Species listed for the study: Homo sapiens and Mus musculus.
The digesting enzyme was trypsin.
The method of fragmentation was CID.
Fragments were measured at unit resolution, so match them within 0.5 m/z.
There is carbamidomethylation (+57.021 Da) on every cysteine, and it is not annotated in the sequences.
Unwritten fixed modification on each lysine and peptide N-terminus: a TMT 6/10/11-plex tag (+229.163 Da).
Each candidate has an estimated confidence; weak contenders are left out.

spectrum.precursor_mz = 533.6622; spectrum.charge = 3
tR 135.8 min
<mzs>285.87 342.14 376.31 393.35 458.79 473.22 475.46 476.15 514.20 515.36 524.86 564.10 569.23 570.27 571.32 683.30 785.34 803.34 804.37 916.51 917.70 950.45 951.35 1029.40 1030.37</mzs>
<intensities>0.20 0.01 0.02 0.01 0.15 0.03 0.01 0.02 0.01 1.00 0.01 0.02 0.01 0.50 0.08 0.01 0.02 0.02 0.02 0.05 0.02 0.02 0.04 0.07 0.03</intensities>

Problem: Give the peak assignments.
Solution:
- 515.36: b8^2
- 570.27: y3
- 285.87: y3^2
- 458.79: b7^2
- 571.32: y3 iso1
- 1029.40: b8
- 916.51: b7
- 1030.37: b8 iso1
- 473.22: y2
- 564.10: b9^2
- 785.34: b6
- 917.70: b7 iso1

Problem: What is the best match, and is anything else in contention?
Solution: SANGLLMLPPK, 99%